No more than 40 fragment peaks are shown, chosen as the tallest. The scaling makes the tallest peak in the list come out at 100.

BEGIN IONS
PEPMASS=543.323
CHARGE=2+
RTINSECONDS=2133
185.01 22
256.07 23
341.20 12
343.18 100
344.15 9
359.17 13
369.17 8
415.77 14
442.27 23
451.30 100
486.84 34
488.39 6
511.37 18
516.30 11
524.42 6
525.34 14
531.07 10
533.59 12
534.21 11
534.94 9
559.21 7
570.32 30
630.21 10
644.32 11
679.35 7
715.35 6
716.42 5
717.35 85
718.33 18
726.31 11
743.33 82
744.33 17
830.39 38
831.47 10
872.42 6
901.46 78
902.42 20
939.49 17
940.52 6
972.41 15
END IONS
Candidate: IAALM(+15.99)QVPVK
Confidence: low
Could also be: LAALM(+15.99)QVPVK (low)
I/L variants: identical fragment masses.
What each peak is for the leading candidate:
y3	343.18
y8++	451.30
y6	717.35
b7	743.33
y8	901.46
y7	830.39
y9++	486.84
y5	570.32
y4	442.27
b3	256.07
b2	185.01
y8 isotope	902.42
y6 isotope	718.33
b7 isotope	744.33
b9	939.49
y9	972.41
y7++	415.77
y6++	359.17
a4	341.20
b5	516.30
b6	644.32
precursor-H2O++	534.21
b7-NH3	726.31
y7 isotope	831.47
b4	369.17
a7	715.35
a5	488.39
b9 isotope	940.52

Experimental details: The digesting enzyme was trypsin. Fragment spectra were generated by CID and measured on LTQ Orbitrap Velos. Low-resolution MS/MS; allow 0.5 m/z on fragment masses.